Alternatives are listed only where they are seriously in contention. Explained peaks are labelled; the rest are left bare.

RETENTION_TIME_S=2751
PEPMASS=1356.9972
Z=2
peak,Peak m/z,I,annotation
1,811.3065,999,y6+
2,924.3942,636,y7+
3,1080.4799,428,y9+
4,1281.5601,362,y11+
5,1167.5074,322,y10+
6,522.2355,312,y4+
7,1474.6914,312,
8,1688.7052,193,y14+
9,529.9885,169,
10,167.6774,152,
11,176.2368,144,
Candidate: GVC[Carbamidomethyl]DC[Carbamidomethyl]C[Carbamidomethyl]DGTDEYNSGVIC[Carbamidomethyl]ENTC[Carbamidomethyl]K
Est. probability: 90%
Mods: carbamidomethylation on C3, carbamidomethylation on C5, carbamidomethylation on C6, carbamidomethylation on C18 and carbamidomethylation on C22
Formula: C103H161N31O45S5
Precursor mass error: -2.5 ppm
Explained intensity: 81%
Backbone bonds with an ion: 7 of 22
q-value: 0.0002
Residues the ladder does not order: G1-T9, D10-Y12, G15-V16, C18-E19, N20-K23

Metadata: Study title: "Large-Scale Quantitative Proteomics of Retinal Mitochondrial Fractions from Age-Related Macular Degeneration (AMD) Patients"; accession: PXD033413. The sample was obtained from Homo sapiens. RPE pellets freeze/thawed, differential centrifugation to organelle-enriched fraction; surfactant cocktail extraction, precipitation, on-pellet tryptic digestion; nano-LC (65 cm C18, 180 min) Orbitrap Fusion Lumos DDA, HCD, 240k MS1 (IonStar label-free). Recorded for this sample: material: retinal pigment epithelium, organelle-enriched fraction; clinical group: early AMD (Minnesota Grading System stage 2). For digestion, trypsin was used. Spectra from Orbitrap Fusion Lumos.